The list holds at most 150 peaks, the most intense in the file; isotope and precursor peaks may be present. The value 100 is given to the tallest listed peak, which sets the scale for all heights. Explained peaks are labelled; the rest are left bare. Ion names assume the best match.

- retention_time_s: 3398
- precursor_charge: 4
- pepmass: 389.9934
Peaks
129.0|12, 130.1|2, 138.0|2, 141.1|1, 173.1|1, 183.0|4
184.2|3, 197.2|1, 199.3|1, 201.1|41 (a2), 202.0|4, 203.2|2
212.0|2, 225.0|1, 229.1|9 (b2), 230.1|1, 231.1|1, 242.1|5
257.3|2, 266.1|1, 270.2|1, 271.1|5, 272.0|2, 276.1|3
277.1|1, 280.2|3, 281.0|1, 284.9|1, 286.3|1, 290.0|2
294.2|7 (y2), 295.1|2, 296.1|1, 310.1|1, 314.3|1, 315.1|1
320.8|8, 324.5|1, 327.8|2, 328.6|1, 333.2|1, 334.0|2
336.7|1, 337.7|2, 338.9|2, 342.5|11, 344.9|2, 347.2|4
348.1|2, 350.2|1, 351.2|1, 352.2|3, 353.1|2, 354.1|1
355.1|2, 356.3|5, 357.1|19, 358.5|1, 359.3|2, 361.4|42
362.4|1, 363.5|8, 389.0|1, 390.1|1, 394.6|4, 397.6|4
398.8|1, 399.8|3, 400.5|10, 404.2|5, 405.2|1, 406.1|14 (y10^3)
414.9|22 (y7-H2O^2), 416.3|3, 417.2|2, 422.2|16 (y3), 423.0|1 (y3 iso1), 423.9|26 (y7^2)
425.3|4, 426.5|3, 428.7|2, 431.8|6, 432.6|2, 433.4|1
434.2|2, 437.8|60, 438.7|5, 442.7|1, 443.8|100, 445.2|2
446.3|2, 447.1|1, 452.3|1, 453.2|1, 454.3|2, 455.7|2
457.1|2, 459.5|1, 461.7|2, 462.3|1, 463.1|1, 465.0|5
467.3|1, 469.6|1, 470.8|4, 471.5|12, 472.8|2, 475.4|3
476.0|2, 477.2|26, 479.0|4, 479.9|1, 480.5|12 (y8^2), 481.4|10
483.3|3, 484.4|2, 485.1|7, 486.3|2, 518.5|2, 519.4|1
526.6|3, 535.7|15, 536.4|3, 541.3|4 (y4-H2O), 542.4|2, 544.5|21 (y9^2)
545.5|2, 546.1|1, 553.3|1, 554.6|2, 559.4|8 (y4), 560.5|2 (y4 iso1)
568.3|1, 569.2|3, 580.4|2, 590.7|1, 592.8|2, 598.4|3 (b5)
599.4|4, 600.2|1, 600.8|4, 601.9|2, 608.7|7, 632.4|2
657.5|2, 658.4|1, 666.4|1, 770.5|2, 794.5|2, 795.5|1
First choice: DLIKKISSIHKFK
Probability correct: 0.99
Not ruled out: none found
Formula: C73H125N19O18 | Theoretical neutral mass: 1555.9450 Da | Precursor mass error: -0.3 ppm | Explained intensity: 24% | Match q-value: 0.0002 | Organism: Schizosaccharomyces pombe | Order taken from the database: D1-L2, S7-I9, F12-K13

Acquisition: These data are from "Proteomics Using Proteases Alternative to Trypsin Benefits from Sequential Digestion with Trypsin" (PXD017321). Sampled organism(s): Schizosaccharomyces pombe OY26. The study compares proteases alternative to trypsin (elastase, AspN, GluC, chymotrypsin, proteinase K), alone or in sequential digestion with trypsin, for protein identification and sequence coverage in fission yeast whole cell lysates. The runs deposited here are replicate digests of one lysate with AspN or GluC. Digested with Asp-N. Fragment spectra were generated by CID and measured on LTQ Orbitrap Elite. Fragments were measured at unit resolution, so match them within 0.5 m/z.